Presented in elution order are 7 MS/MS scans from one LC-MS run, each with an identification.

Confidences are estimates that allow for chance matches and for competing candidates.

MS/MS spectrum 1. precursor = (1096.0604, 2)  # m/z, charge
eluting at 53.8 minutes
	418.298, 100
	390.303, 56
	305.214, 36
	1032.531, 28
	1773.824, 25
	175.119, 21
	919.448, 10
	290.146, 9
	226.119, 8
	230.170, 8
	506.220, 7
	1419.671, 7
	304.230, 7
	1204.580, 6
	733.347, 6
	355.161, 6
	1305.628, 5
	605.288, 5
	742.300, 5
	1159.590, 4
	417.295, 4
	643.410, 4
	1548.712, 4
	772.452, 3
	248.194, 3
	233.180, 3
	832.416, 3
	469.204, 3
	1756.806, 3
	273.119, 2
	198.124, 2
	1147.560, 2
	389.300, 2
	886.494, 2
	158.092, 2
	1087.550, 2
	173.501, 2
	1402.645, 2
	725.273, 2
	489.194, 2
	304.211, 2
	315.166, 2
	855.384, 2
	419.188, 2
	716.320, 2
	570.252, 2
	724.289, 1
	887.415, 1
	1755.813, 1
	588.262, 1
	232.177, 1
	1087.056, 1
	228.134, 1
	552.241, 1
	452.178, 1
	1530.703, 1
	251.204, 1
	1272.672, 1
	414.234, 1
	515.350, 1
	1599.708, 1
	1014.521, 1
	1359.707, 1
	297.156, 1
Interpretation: (+304.21)-LPQENTGDISVQVSEDR
Confidence: 0.99
What each peak is:
	418.298, 100 [b1]
	390.303, 56 [a1]
	305.214, 36 [tag ion]
	1032.531, 28 [y9]
	1773.824, 25 [y16]
	175.119, 21 [y1]
	919.448, 10 [y8]
	290.146, 9 [y2]
	226.119, 8 [internal-PQ]
	230.170, 8 [?]
	506.220, 7 [y4]
	1419.671, 7 [y13]
	304.230, 7 [?]
	1204.580, 6 [y11]
	733.347, 6 [y6]
	355.161, 6 [internal-PQE]
	1305.628, 5 [y12]
	605.288, 5 [y5]
	742.300, 5 [?]
	1159.590, 4 [b8]
	417.295, 4 [?]
	643.410, 4 [b3]
	1548.712, 4 [y14]
	772.452, 3 [b4]
	248.194, 3 [?]
	233.180, 3 [?]
	832.416, 3 [y7]
	469.204, 3 [internal-PQEN]
	1756.806, 3 [y16-NH3]
	273.119, 2 [y2-NH3]
	198.124, 2 [internal-PQ-CO]
	1147.560, 2 [y10]
	389.300, 2 [?]
	886.494, 2 [b5]
	158.092, 2 [y1-NH3]
	1087.550, 2 [parent-NH3 2+]
	173.501, 2 [?]
	1402.645, 2 [y13-NH3]
	725.273, 2 [?]
	489.194, 2 [y4-NH3]
	304.211, 2 [?]
	315.166, 2 [internal-SVQ]
	855.384, 2 [?]
	419.188, 2 [y3]
	716.320, 2 [y6-NH3]
	570.252, 2 [internal-PQENT]
	724.289, 1 [?]
	887.415, 1 [y16 2+]
	1755.813, 1 [y16-H2O]
	588.262, 1 [y5-NH3]
	232.177, 1 [?]
	1087.056, 1 [parent-H2O 2+]
	228.134, 1 [internal-VQ]
	552.241, 1 [?]
	452.178, 1 [?]
	1530.703, 1 [y14-H2O]
	251.204, 1 [?]
	1272.672, 1 [b9]
	414.234, 1 [internal-SVQV]
	515.350, 1 [b2]
	1599.708, 1 [?]
	1014.521, 1 [y9-H2O]
	1359.707, 1 [b10]
	297.156, 1 [internal-SVQ-H2O]

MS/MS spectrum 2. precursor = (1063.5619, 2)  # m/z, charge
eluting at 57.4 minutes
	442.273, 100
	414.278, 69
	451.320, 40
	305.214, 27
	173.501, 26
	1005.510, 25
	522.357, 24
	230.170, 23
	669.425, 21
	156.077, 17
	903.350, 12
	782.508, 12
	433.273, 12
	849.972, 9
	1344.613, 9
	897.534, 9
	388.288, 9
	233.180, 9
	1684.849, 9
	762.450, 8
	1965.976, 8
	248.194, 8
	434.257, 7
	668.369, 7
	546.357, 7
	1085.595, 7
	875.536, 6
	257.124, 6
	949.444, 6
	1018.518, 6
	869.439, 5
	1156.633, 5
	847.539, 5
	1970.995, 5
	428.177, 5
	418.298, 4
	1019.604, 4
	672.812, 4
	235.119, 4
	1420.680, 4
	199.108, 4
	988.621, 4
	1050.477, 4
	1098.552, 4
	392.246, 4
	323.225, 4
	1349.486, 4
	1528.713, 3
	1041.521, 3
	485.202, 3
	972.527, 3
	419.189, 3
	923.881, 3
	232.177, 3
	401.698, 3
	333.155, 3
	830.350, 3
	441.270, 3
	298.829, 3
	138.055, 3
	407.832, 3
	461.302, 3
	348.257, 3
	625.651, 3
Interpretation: (+304.21)-HPESNTAGMDIFAK(+304.21)
Confidence: 0.99
What each peak is:
	442.273, 100 [b1]
	414.278, 69 [a1]
	451.320, 40 [y1]
	305.214, 27 [tag ion]
	173.501, 26 [?]
	1005.510, 25 [?]
	522.357, 24 [y2]
	230.170, 23 [?]
	669.425, 21 [y3]
	156.077, 17 [?]
	903.350, 12 [?]
	782.508, 12 [y4]
	433.273, 12 [?]
	849.972, 9 [?]
	1344.613, 9 [b10]
	897.534, 9 [y5]
	388.288, 9 [?]
	233.180, 9 [?]
	1684.849, 9 [y13]
	762.450, 8 [?]
	1965.976, 8 [?]
	248.194, 8 [?]
	434.257, 7 [?]
	668.369, 7 [b3]
	546.357, 7 [?]
	1085.595, 7 [y7]
	875.536, 6 [?]
	257.124, 6 [?]
	949.444, 6 [?]
	1018.518, 6 [?]
	869.439, 5 [b5]
	1156.633, 5 [y8]
	847.539, 5 [?]
	1970.995, 5 [?]
	428.177, 5 [internal-PESN]
	418.298, 4 [?]
	1019.604, 4 [?]
	672.812, 4 [b10 2+]
	235.119, 4 [?]
	1420.680, 4 [?]
	199.108, 4 [?]
	988.621, 4 [?]
	1050.477, 4 [?]
	1098.552, 4 [b8]
	392.246, 4 [?]
	323.225, 4 [?]
	1349.486, 4 [?]
	1528.713, 3 [?]
	1041.521, 3 [b7]
	485.202, 3 [?]
	972.527, 3 [?]
	419.189, 3 [?]
	923.881, 3 [?]
	232.177, 3 [?]
	401.698, 3 [?]
	333.155, 3 [?]
	830.350, 3 [?]
	441.270, 3 [?]
	298.829, 3 [?]
	138.055, 3 [?]
	407.832, 3 [?]
	461.302, 3 [?]
	348.257, 3 [?]
	625.651, 3 [?]

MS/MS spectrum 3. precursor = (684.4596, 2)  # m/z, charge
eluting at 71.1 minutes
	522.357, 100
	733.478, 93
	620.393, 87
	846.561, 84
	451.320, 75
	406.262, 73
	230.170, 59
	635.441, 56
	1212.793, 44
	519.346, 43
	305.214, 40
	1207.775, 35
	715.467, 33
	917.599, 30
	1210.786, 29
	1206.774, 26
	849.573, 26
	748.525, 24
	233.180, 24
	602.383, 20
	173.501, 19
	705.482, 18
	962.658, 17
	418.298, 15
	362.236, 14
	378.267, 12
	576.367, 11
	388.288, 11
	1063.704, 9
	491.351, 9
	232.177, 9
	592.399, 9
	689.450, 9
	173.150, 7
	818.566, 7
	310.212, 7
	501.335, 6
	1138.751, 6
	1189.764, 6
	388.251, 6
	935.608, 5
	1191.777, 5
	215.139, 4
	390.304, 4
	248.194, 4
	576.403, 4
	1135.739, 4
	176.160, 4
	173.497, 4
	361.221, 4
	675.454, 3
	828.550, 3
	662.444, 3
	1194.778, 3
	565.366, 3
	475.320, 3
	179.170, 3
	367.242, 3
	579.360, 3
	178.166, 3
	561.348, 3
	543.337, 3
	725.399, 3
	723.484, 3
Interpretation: (+304.21)-TLTLIAK(+304.21)
Confidence: 0.99
What each peak is:
	522.357, 100 [y2]
	733.478, 93 [b4]
	620.393, 87 [b3]
	846.561, 84 [b5]
	451.320, 75 [y1]
	406.262, 73 [b1]
	230.170, 59 [?]
	635.441, 56 [y3]
	1212.793, 44 [?]
	519.346, 43 [b2]
	305.214, 40 [tag ion]
	1207.775, 35 [?]
	715.467, 33 [b4-H2O]
	917.599, 30 [b6]
	1210.786, 29 [?]
	1206.774, 26 [?]
	849.573, 26 [y5]
	748.525, 24 [y4]
	233.180, 24 [?]
	602.383, 20 [b3-H2O]
	173.501, 19 [?]
	705.482, 18 [a4]
	962.658, 17 [y6]
	418.298, 15 [?]
	362.236, 14 [?]
	378.267, 12 [a1]
	576.367, 11 [?]
	388.288, 11 [?]
	1063.704, 9 [?]
	491.351, 9 [a2]
	232.177, 9 [?]
	592.399, 9 [a3]
	689.450, 9 [?]
	173.150, 7 [?]
	818.566, 7 [a5]
	310.212, 7 [?]
	501.335, 6 [b2-H2O]
	1138.751, 6 [?]
	1189.764, 6 [?]
	388.251, 6 [?]
	935.608, 5 [?]
	1191.777, 5 [?]
	215.139, 4 [internal-LT]
	390.304, 4 [?]
	248.194, 4 [?]
	576.403, 4 [?]
	1135.739, 4 [?]
	176.160, 4 [?]
	173.497, 4 [?]
	361.221, 4 [?]
	675.454, 3 [parent-H2O 2+]
	828.550, 3 [b5-H2O]
	662.444, 3 [?]
	1194.778, 3 [?]
	565.366, 3 [?]
	475.320, 3 [?]
	179.170, 3 [?]
	367.242, 3 [?]
	579.360, 3 [?]
	178.166, 3 [?]
	561.348, 3 [?]
	543.337, 3 [?]
	725.399, 3 [?]
	723.484, 3 [?]

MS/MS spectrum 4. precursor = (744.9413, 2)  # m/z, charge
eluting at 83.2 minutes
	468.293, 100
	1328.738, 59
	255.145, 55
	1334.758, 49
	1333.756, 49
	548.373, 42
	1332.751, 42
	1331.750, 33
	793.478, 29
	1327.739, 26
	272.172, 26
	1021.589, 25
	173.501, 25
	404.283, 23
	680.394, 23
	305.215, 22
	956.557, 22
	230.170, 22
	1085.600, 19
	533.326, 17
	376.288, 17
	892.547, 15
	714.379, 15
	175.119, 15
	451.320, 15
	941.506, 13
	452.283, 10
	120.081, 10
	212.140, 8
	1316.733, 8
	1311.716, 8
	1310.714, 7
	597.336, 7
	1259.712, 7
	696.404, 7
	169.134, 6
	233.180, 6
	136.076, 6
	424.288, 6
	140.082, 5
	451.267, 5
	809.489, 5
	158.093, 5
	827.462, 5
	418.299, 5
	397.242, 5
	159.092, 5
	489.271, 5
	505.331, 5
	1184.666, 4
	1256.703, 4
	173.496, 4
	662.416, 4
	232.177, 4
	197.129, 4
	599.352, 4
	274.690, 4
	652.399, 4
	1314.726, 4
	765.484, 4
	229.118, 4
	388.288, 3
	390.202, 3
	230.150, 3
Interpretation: (+304.21)-VEFLVEPVPR
Confidence: 0.99
What each peak is:
	468.293, 100 [y4]
	1328.738, 59 [?]
	255.145, 55 [y2-NH3]
	1334.758, 49 [?]
	1333.756, 49 [?]
	548.373, 42 [?]
	1332.751, 42 [?]
	1331.750, 33 [?]
	793.478, 29 [b4]
	1327.739, 26 [?]
	272.172, 26 [y2]
	1021.589, 25 [b6]
	173.501, 25 [?]
	404.283, 23 [b1]
	680.394, 23 [b3]
	305.215, 22 [tag ion]
	956.557, 22 [y8]
	230.170, 22 [?]
	1085.600, 19 [y9]
	533.326, 17 [b2]
	376.288, 17 [a1]
	892.547, 15 [b5]
	714.379, 15 [?]
	175.119, 15 [y1]
	451.320, 15 [?]
	941.506, 13 [?]
	452.283, 10 [?]
	120.081, 10 [imm. F]
	212.140, 8 [?]
	1316.733, 8 [?]
	1311.716, 8 [?]
	1310.714, 7 [?]
	597.336, 7 [y5]
	1259.712, 7 [?]
	696.404, 7 [y6]
	169.134, 6 [internal-PV-CO]
	233.180, 6 [?]
	136.076, 6 [?]
	424.288, 6 [?]
	140.082, 5 [?]
	451.267, 5 [y4-NH3]
	809.489, 5 [y7]
	158.093, 5 [y1-NH3]
	827.462, 5 [?]
	418.299, 5 [?]
	397.242, 5 [?]
	159.092, 5 [?]
	489.271, 5 [internal-EFLV]
	505.331, 5 [a2]
	1184.666, 4 [?]
	1256.703, 4 [?]
	173.496, 4 [?]
	662.416, 4 [?]
	232.177, 4 [?]
	197.129, 4 [internal-PV]
	599.352, 4 [?]
	274.690, 4 [?]
	652.399, 4 [a3]
	1314.726, 4 [?]
	765.484, 4 [a4]
	229.118, 4 [internal-VE]
	388.288, 3 [?]
	390.202, 3 [internal-EFL]
	230.150, 3 [?]

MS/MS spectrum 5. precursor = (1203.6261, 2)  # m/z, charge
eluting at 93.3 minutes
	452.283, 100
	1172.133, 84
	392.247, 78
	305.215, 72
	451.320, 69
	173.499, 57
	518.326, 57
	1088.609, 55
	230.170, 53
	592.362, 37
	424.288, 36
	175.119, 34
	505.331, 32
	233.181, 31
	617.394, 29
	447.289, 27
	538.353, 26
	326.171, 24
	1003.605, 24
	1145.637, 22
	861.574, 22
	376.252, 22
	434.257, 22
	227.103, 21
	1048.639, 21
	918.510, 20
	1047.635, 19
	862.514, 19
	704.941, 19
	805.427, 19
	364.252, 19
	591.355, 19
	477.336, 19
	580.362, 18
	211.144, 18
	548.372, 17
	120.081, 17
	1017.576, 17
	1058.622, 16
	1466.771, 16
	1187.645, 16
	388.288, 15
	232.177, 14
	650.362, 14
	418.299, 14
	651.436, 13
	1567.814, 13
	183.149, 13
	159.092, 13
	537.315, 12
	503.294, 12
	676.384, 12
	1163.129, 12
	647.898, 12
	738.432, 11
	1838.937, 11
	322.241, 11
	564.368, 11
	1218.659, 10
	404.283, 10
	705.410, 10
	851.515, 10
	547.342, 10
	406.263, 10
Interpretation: (+304.21)-SISM(+15.99)TTFTEPEVLFLQSR
Confidence: 0.90
What each peak is:
	452.283, 100 [?]
	1172.133, 84 [?]
	392.247, 78 [b1]
	305.215, 72 [tag ion]
	451.320, 69 [?]
	173.499, 57 [?]
	518.326, 57 [?]
	1088.609, 55 [y9]
	230.170, 53 [?]
	592.362, 37 [b3]
	424.288, 36 [?]
	175.119, 34 [y1]
	505.331, 32 [b2]
	233.181, 31 [?]
	617.394, 29 [?]
	447.289, 27 [?]
	538.353, 26 [?]
	326.171, 24 [internal-PEV]
	1003.605, 24 [?]
	1145.637, 22 [?]
	861.574, 22 [?]
	376.252, 22 [?]
	434.257, 22 [?]
	227.103, 21 [?]
	1048.639, 21 [?]
	918.510, 20 [?]
	1047.635, 19 [?]
	862.514, 19 [y7]
	704.941, 19 [?]
	805.427, 19 [?]
	364.252, 19 [a1]
	591.355, 19 [?]
	477.336, 19 [a2]
	580.362, 18 [?]
	211.144, 18 [?]
	548.372, 17 [?]
	120.081, 17 [imm. F]
	1017.576, 17 [?]
	1058.622, 16 [?]
	1466.771, 16 [?]
	1187.645, 16 [?]
	388.288, 15 [?]
	232.177, 14 [?]
	650.362, 14 [y5]
	418.299, 14 [?]
	651.436, 13 [?]
	1567.814, 13 [?]
	183.149, 13 [?]
	159.092, 13 [?]
	537.315, 12 [?]
	503.294, 12 [y4]
	676.384, 12 [?]
	1163.129, 12 [?]
	647.898, 12 [?]
	738.432, 11 [?]
	1838.937, 11 [?]
	322.241, 11 [?]
	564.368, 11 [a3]
	1218.659, 10 [?]
	404.283, 10 [?]
	705.410, 10 [?]
	851.515, 10 [?]
	547.342, 10 [?]
	406.263, 10 [?]

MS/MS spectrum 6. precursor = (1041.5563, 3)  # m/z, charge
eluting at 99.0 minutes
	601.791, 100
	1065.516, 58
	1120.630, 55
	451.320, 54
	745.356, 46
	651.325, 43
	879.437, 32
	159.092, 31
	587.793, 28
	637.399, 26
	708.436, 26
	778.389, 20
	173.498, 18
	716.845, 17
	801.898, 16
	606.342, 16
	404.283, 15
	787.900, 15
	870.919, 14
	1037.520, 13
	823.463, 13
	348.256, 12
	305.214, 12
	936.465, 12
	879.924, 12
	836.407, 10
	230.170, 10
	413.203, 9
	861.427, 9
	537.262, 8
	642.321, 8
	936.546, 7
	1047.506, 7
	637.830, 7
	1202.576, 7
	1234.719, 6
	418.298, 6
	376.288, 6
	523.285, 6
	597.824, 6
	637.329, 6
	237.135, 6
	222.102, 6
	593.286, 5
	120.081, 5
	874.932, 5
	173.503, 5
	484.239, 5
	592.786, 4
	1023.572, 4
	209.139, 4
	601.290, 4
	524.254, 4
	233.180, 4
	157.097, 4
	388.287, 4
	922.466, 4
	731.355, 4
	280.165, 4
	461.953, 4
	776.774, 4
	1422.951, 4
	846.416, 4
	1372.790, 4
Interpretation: (+304.21)-VSDGDTWHVMGLSSLLPSLDAWK(+304.21)
Confidence: 0.99
What each peak is:
	601.791, 100 [b8 2+]
	1065.516, 58 [b7]
	1120.630, 55 [y7]
	451.320, 54 [y1]
	745.356, 46 [b11 2+]
	651.325, 43 [b9 2+]
	879.437, 32 [b6]
	159.092, 31 [imm. W]
	587.793, 28 [?]
	637.399, 26 [y2]
	708.436, 26 [y3]
	778.389, 20 [b5]
	173.498, 18 [?]
	716.845, 17 [b10 2+]
	801.898, 16 [b12 2+]
	606.342, 16 [b3]
	404.283, 15 [b1]
	787.900, 15 [?]
	870.919, 14 [?]
	1037.520, 13 [a7]
	823.463, 13 [y4]
	348.256, 12 [?]
	305.214, 12 [tag ion]
	936.465, 12 [b15-H2O 2+]
	879.924, 12 [b14-H2O 2+]
	836.407, 10 [b13-H2O 2+]
	230.170, 10 [?]
	413.203, 9 [internal-PSLD]
	861.427, 9 [b6-H2O]
	537.262, 8 [?]
	642.321, 8 [b9-H2O 2+]
	936.546, 7 [y5]
	1047.506, 7 [b7-H2O]
	637.830, 7 [?]
	1202.576, 7 [b8]
	1234.719, 6 [?]
	418.298, 6 [?]
	376.288, 6 [a1]
	523.285, 6 [?]
	597.824, 6 [?]
	637.329, 6 [?]
	237.135, 6 [internal-HV]
	222.102, 6 [?]
	593.286, 5 [b8-H2O 2+ M+1]
	120.081, 5 [?]
	874.932, 5 [?]
	173.503, 5 [?]
	484.239, 5 [internal-PSLDA]
	592.786, 4 [b8-H2O 2+]
	1023.572, 4 [y6]
	209.139, 4 [internal-HV-CO]
	601.290, 4 [?]
	524.254, 4 [?]
	233.180, 4 [?]
	157.097, 4 [?]
	388.287, 4 [?]
	922.466, 4 [?]
	731.355, 4 [?]
	280.165, 4 [?]
	461.953, 4 [?]
	776.774, 4 [?]
	1422.951, 4 [?]
	846.416, 4 [?]
	1372.790, 4 [?]

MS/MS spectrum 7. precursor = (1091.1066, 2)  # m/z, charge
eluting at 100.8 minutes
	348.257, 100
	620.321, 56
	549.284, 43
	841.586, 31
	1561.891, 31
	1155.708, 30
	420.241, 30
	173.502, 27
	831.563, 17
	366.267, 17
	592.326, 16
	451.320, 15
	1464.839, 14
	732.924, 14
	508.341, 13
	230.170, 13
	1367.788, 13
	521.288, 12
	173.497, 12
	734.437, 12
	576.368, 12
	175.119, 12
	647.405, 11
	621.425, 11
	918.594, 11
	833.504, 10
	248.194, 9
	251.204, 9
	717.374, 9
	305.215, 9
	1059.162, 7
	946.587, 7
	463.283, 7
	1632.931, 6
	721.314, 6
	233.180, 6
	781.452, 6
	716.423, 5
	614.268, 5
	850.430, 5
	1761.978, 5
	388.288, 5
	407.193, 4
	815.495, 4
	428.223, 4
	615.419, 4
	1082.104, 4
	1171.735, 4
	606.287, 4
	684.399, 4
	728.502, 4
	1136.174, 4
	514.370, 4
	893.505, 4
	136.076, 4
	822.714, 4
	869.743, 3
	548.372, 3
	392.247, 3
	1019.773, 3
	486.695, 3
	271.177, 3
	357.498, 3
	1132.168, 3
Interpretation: (+304.21)-DEAPPPDAQDLITLLLR
Confidence: 0.99
What each peak is:
	348.257, 100 [?]
	620.321, 56 [b3]
	549.284, 43 [b2]
	841.586, 31 [y7]
	1561.891, 31 [y14]
	1155.708, 30 [y10]
	420.241, 30 [b1]
	173.502, 27 [?]
	831.563, 17 [?]
	366.267, 17 [?]
	592.326, 16 [a3]
	451.320, 15 [?]
	1464.839, 14 [y13]
	732.924, 14 [y13 2+]
	508.341, 13 [?]
	230.170, 13 [?]
	1367.788, 13 [y12]
	521.288, 12 [a2]
	173.497, 12 [?]
	734.437, 12 [?]
	576.368, 12 [?]
	175.119, 12 [y1]
	647.405, 11 [?]
	621.425, 11 [?]
	918.594, 11 [?]
	833.504, 10 [?]
	248.194, 9 [?]
	251.204, 9 [?]
	717.374, 9 [b4]
	305.215, 9 [tag ion]
	1059.162, 7 [?]
	946.587, 7 [?]
	463.283, 7 [?]
	1632.931, 6 [y15]
	721.314, 6 [?]
	233.180, 6 [?]
	781.452, 6 [y14 2+]
	716.423, 5 [?]
	614.268, 5 [?]
	850.430, 5 [?]
	1761.978, 5 [y16]
	388.288, 5 [?]
	407.193, 4 [internal-PPPD]
	815.495, 4 [?]
	428.223, 4 [?]
	615.419, 4 [y5]
	1082.104, 4 [parent-H2O 2+]
	1171.735, 4 [?]
	606.287, 4 [internal-PPPDAQ]
	684.399, 4 [y12 2+]
	728.502, 4 [y6]
	1136.174, 4 [?]
	514.370, 4 [y4]
	893.505, 4 [?]
	136.076, 4 [?]
	822.714, 4 [?]
	869.743, 3 [?]
	548.372, 3 [?]
	392.247, 3 [a1]
	1019.773, 3 [?]
	486.695, 3 [?]
	271.177, 3 [y2-NH3]
	357.498, 3 [?]
	1132.168, 3 [?]
Likely also present: (+304.21)-SALASVIM(+15.99)GLSPILGK(+304.21), charge 2, m/z 1091.16; its peaks: y1 at 451.320; b2 at 463.283; y2 at 508.341; b3 at 576.368; y3 at 621.425; b4 at 647.405; b5 at 734.437; y5 at 831.563; b6 at 833.504; y6 at 918.594; b7 at 946.587

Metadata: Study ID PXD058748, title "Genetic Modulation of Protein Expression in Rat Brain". Organism: Rattus norvegicus. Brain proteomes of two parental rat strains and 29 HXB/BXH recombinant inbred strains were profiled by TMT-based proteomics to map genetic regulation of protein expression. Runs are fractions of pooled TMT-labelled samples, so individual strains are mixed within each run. Experimental condition: material: whole brain. Protease for the digest: trypsin. Mass spectrometer Orbitrap Fusion, fragmentation HCD.